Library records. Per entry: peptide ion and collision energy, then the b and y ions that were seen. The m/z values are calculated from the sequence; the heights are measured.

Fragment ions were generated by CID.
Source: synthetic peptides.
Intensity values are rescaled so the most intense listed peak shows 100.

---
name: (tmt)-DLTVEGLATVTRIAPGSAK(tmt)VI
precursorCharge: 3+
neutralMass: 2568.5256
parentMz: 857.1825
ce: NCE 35
mzs: [345.197, 450.789, 458.281, 542.850, 559.329, 588.428, 620.901, 658.397, 659.465, 671.424, 720.959, 743.427, 746.497, 771.482, 787.440, 799.969, 803.519, 807.001, 835.488, 844.461, 863.543, 884.014, 892.054, 900.572, 912.525, 956.041, 956.575, 957.545, 971.609, 991.560, 1006.109, 1028.583, 1056.633, 1084.693, 1113.175, 1129.630, 1228.699, 1240.794, 1329.746, 1341.842, 1440.910, 1541.958, 1598.932, 1612.995, 1669.969, 1783.100]
intensities: [58, 3, 39, 3, 26, 9, 3, 23, 14, 12, 5, 59, 11, 30, 59, 32, 9, 20, 79, 39, 3, 6, 100, 98, 5, 6, 59, 56, 42, 12, 24, 18, 82, 27, 97, 9, 2, 3, 3, 5, 3, 3, 2, 2, 11, 2]
ion: ["b1+", "y7++", "b2+", "y9++", "b3+", "y3+", "y10++", "b4+", "y4+", "y11++", "y12++", "b12++", "y5+", "y13++", "b5+", "b13++", "y6+", "y14++", "b14++", "b6+", "y15++", "b15++", "y16++", "y7+", "b16++", "b17++", "y17++", "b7+", "y8+", "b18++", "y18++", "b8+", "y19++", "y9+", "y20++", "b9+", "b10+", "y10+", "b11+", "y11+", "y12+", "y13+", "b13+", "y14+", "b14+", "y16+"]

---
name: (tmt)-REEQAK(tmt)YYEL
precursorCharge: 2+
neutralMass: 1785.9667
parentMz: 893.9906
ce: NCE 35
mzs: [386.271, 515.314, 587.271, 600.859, 644.357, 682.390, 763.922, 772.415, 828.443, 843.452, 944.529, 1015.566, 1143.625, 1200.710, 1272.667, 1401.710]
intensities: [6, 5, 5, 19, 11, 24, 25, 5, 100, 4, 5, 5, 11, 1, 5, 6]
ion: ["b1+", "b2+", "y4+", "b6++", "b3+", "b7++", "b8++", "b4+", "b9++", "b5+", "y5+", "y6+", "y7+", "b6+", "y8+", "y9+"]

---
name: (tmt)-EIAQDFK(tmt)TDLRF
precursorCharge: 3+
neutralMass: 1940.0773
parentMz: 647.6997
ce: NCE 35
mzs: [359.213, 435.271, 472.297, 504.806, 543.334, 578.340, 671.393, 696.400, 735.401, 753.914, 786.419, 791.943, 810.456]
intensities: [3, 58, 3, 2, 2, 19, 1, 2, 2, 100, 19, 3, 3]
ion: ["b1+", "y3+", "b2+", "y6++", "b3+", "y7++", "b4+", "b8++", "y10++", "b9++", "b5+", "y11++", "b10++"]

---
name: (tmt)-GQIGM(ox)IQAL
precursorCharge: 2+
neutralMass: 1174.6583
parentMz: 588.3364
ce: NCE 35
mzs: [203.139, 331.198, 415.250, 444.282, 528.334, 648.339, 732.391, 761.423, 845.475, 973.534]
intensities: [25, 37, 25, 25, 37, 25, 100, 12, 100, 75]
ion: ["y2+", "y3+", "b2+", "y4+", "b3+", "y6+", "b5+", "y7+", "b6+", "b7+"]

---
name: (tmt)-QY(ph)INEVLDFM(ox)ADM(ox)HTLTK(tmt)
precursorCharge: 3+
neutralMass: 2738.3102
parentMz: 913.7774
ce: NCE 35
mzs: [358.229, 376.276, 414.761, 477.323, 488.278, 545.792, 581.310, 590.407, 601.258, 654.828, 691.455, 714.343, 728.362, 785.876, 828.514, 842.418, 891.952, 956.473, 957.428, 975.549, 1013.495, 1024.938, 1056.496, 1070.037, 1075.462, 1090.576, 1132.004, 1161.614, 1169.581, 1182.528, 1191.552, 1284.607, 1431.676, 1578.711, 1649.748, 1764.775]
intensities: [1, 11, 3, 11, 5, 1, 2, 12, 2, 1, 15, 4, 13, 3, 14, 6, 100, 3, 8, 3, 2, 4, 9, 1, 3, 4, 2, 4, 8, 1, 3, 18, 3, 1, 1, 3]
ion: ["b1+", "y1+", "y5++", "y2+", "y6++", "y7++", "y8++", "y3+", "b2+", "y9++", "y4+", "b3+", "y10++", "y11++", "y5+", "y12++", "y13++", "y14++", "b5+", "y6+", "y15++", "b14++", "b6+", "y16++", "b15++", "y7+", "b16++", "y8+", "b7+", "b17++", "y17++", "b8+", "b9+", "b10+", "b11+", "b12+"]

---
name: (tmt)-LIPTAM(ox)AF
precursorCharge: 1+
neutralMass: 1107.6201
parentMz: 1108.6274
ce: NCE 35
mzs: [343.254, 384.159, 455.196, 456.338, 553.391, 556.244, 653.296, 654.439, 725.476, 766.380, 872.511, 943.548]
intensities: [19, 1, 2, 100, 2, 1, 57, 18, 42, 21, 32, 65]
ion: ["b1+", "y3+", "y4+", "b2+", "b3+", "y5+", "y6+", "b4+", "b5+", "y7+", "b6+", "b7+"]

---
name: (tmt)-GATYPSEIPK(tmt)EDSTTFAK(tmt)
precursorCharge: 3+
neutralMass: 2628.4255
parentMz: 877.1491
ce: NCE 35
mzs: [287.192, 358.229, 376.276, 442.258, 447.313, 459.276, 594.381, 622.340, 695.429, 719.393, 751.935, 791.448, 796.477, 806.425, 816.456, 847.990, 883.509, 912.511, 917.485, 935.467, 968.009, 998.536, 1004.554, 1018.533, 1048.551, 1086.085, 1092.067, 1127.578, 1136.609, 1172.128, 1581.889, 1746.931]
intensities: [5, 7, 17, 1, 11, 21, 23, 42, 9, 4, 19, 100, 5, 7, 19, 42, 28, 3, 9, 41, 6, 14, 78, 4, 43, 25, 12, 24, 12, 6, 13, 1]
ion: ["b1+", "b2+", "y1+", "y6++", "y2+", "b3+", "y3+", "b4+", "y4+", "b5+", "b10++", "y10++", "y5+", "b6+", "b11++", "y11++", "y6+", "y12++", "b13++", "b7+", "b14++", "y7+", "y14++", "b15++", "b8+", "y15++", "b16++", "y8+", "y16++", "y17++", "y10+", "b12+"]

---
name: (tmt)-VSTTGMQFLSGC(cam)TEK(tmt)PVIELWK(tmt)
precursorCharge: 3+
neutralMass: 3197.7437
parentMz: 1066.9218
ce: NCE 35
mzs: [329.239, 376.276, 416.271, 517.318, 562.355, 618.366, 675.439, 735.976, 804.482, 806.428, 851.021, 917.566, 931.036, 934.487, 959.547, 1003.063, 1016.634, 1043.539, 1081.555, 1092.066, 1113.687, 1133.140, 1141.600, 1194.639, 1197.169, 1198.142, 1262.689, 1281.671, 1291.200, 1319.205, 1338.693, 1341.724, 1392.247, 1412.245, 1435.763, 1470.945, 1498.723, 1599.987, 1701.035, 1728.813, 1918.087]
intensities: [6, 19, 5, 8, 25, 9, 45, 45, 25, 19, 12, 23, 9, 29, 25, 35, 9, 93, 19, 4, 100, 29, 31, 21, 12, 23, 59, 13, 21, 30, 4, 17, 13, 6, 48, 11, 7, 6, 4, 15, 2]
ion: ["b1+", "y1+", "b2+", "b3+", "y2+", "b4+", "y3+", "y8++", "y4+", "b6+", "y10++", "y5+", "y11++", "b7+", "y12++", "y13++", "y6+", "b15++", "b8+", "b16++", "y7+", "y15++", "b17++", "b9+", "y16++", "b18++", "y17++", "b10+", "y18++", "b20++", "b11+", "y19++", "y20++", "b21++", "y21++", "y8+", "b12+", "y9+", "y10+", "b14+", "y12+"]

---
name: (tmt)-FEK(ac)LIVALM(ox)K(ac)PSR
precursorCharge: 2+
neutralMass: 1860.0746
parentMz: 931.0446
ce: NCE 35
mzs: [359.204, 377.239, 501.315, 506.281, 529.309, 536.834, 676.345, 678.408, 742.929, 789.429, 800.473, 843.989, 860.466, 902.555, 959.534, 1001.623, 1072.618, 1185.702, 1332.780, 1355.808, 1484.850, 1502.885, 1686.970]
intensities: [16, 18, 3, 35, 18, 3, 64, 1, 1, 91, 5, 2, 39, 100, 40, 68, 85, 55, 8, 22, 16, 10, 3]
ion: ["y3+", "b1+", "b6++", "b2+", "y4+", "b7++", "y5+", "y11++", "y12++", "y6+", "b11++", "b12++", "y7+", "b5+", "y8+", "b6+", "y9+", "y10+", "b9+", "y11+", "y12+", "b10+", "b12+"]

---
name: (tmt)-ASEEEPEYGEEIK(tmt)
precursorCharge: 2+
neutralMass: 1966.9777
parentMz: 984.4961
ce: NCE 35
mzs: [301.207, 376.276, 388.239, 489.360, 517.282, 597.316, 618.402, 646.325, 747.445, 775.367, 804.466, 872.420, 967.530, 1001.462, 1096.572, 1164.526, 1193.625, 1221.547, 1322.668, 1350.590, 1451.710, 1479.632, 1580.753, 1592.717, 1667.785]
intensities: [5, 20, 5, 23, 19, 1, 24, 35, 26, 86, 24, 4, 26, 21, 3, 14, 100, 5, 19, 15, 16, 22, 4, 19, 12]
ion: ["b1+", "y1+", "b2+", "y2+", "b3+", "y8++", "y3+", "b4+", "y4+", "b5+", "y5+", "b6+", "y6+", "b7+", "y7+", "b8+", "y8+", "b9+", "y9+", "b10+", "y10+", "b11+", "y11+", "b12+", "y12+"]

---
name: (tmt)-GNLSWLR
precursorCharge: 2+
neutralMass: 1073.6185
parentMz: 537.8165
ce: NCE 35
mzs: [175.119, 287.192, 288.203, 401.235, 474.282, 514.319, 561.314, 601.351, 674.398, 787.430, 788.441, 900.514]
intensities: [34, 4, 5, 16, 7, 28, 11, 69, 10, 100, 42, 63]
ion: ["y1+", "b1+", "y2+", "b2+", "y3+", "b3+", "y4+", "b4+", "y5+", "b5+", "y6+", "b6+"]

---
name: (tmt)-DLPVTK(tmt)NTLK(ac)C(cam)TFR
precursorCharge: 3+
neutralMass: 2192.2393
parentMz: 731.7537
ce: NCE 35
mzs: [322.187, 345.197, 423.235, 458.281, 555.334, 556.858, 583.266, 613.879, 654.402, 664.403, 719.906, 720.945, 753.371, 755.450, 770.429, 805.998, 819.964, 866.455, 868.490, 886.013, 925.032, 936.537, 967.503, 1010.071, 1081.546, 1438.804, 1440.883]
intensities: [2, 49, 3, 30, 5, 10, 9, 21, 11, 23, 10, 18, 11, 5, 10, 43, 5, 9, 100, 14, 84, 11, 8, 21, 11, 1, 1]
ion: ["y2+", "b1+", "y3+", "b2+", "b3+", "b6++", "y4+", "b7++", "b4+", "b8++", "y9++", "b9++", "y5+", "b5+", "y10++", "b10++", "y11++", "y6+", "y12++", "b11++", "y13++", "b12++", "y7+", "b13++", "y8+", "y9+", "b9+"]